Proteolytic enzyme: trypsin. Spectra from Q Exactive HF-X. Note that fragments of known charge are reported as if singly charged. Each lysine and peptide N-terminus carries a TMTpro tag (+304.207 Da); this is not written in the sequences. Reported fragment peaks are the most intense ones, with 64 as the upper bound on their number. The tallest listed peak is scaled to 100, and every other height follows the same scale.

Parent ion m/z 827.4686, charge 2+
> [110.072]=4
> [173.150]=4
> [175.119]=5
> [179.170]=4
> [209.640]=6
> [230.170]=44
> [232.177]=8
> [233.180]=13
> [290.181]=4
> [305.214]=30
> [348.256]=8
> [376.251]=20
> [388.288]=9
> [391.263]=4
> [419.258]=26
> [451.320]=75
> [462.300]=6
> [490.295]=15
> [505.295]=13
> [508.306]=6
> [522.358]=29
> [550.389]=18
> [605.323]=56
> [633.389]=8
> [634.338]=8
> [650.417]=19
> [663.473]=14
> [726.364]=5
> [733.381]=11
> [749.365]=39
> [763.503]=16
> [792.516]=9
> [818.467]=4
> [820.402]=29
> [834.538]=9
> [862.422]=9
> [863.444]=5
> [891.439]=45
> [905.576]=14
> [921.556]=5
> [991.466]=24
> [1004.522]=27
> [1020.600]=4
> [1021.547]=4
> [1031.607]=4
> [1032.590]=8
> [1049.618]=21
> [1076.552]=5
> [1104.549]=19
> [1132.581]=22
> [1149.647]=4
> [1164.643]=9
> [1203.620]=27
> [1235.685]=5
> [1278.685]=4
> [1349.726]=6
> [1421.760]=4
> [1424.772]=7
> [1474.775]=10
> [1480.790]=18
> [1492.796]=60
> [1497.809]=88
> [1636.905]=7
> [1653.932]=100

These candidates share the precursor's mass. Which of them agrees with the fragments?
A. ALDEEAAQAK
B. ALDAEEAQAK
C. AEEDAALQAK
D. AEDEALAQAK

C = AEEDAALQAK.

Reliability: high, 99%
Fragment annotation: 305.214 = whole tag | 348.256 = a1 | 376.251 = b1 | 451.320 = y1 | 505.295 = b2 | 522.358 = y2 | 633.389 = y3-NH3 | 634.338 = b3 | 650.417 = y3 | 749.365 = b4 | 763.503 = y4 | 818.467 = precursor-H2O²⁺ | 820.402 = b5 | 834.538 = y5 | 863.444 = a6 | 891.439 = b6 | 905.576 = y6 | 1004.522 = b7 | 1020.600 = y7 | 1132.581 = b8 | 1149.647 = y8 | 1203.620 = b9 | 1278.685 = y9 | 1653.932 = precursor